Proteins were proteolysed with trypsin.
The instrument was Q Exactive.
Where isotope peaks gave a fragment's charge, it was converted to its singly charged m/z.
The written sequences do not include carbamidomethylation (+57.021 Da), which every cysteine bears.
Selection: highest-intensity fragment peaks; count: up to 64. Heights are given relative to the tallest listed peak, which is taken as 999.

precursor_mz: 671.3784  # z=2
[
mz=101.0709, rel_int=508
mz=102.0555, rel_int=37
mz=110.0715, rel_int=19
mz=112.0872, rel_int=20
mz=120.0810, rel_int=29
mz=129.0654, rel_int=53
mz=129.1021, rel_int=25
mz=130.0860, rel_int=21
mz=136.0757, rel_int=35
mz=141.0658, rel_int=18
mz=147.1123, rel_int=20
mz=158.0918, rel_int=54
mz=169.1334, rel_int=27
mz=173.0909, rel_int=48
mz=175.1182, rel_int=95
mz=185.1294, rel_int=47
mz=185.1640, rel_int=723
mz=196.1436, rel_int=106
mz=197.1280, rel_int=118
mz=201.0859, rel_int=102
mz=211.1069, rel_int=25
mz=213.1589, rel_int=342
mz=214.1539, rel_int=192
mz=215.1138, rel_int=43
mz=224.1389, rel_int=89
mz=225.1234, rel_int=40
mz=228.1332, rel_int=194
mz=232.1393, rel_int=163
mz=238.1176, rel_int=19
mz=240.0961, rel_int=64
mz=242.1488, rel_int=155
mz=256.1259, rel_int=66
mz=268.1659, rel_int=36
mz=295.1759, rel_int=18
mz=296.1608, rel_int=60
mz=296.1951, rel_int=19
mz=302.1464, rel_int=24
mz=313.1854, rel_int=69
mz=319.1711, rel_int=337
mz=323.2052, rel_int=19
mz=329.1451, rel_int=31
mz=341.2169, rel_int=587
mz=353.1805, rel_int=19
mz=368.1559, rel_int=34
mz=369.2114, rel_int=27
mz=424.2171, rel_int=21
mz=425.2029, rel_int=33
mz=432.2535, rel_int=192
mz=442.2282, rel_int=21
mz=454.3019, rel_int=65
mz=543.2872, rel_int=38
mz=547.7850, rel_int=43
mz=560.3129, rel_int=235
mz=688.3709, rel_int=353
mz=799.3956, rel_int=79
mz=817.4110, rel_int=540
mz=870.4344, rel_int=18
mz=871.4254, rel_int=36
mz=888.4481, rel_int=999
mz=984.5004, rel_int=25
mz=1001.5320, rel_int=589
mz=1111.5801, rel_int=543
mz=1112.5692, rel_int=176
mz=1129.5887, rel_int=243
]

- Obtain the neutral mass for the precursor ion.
  1340.742 Da, which is the difference m/z − 1.00728 multiplied by 2.

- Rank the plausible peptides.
  LVQLAEQQLSGR - 0.99

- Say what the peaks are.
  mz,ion
101.0709,Q immonium
102.0555,E immonium
112.0872,R-NH3 immonium
158.0918,y1-NH3
173.0909,internal AE-CO
175.1182,y1
185.1294,internal LA
185.1640,a2
201.0859,internal AE
213.1589,b2
214.1539,internal QL-CO
215.1138,y2-NH3
228.1332,internal VQ
232.1393,y2
242.1488,internal QL
302.1464,y3-NH3
313.1854,internal QLA
319.1711,y3
323.2052,b3-H2O
329.1451,internal AEQ
341.2169,b3
432.2535,y4
442.2282,internal QLAE
454.3019,b4
543.2872,y5-NH3
560.3129,y5
688.3709,y6
799.3956,y7-H2O
817.4110,y7
870.4344,y8-H2O
871.4254,y8-NH3
888.4481,y8
984.5004,y9-NH3
1001.5320,y9
1111.5801,y10-H2O
1112.5692,y10-NH3
1129.5887,y10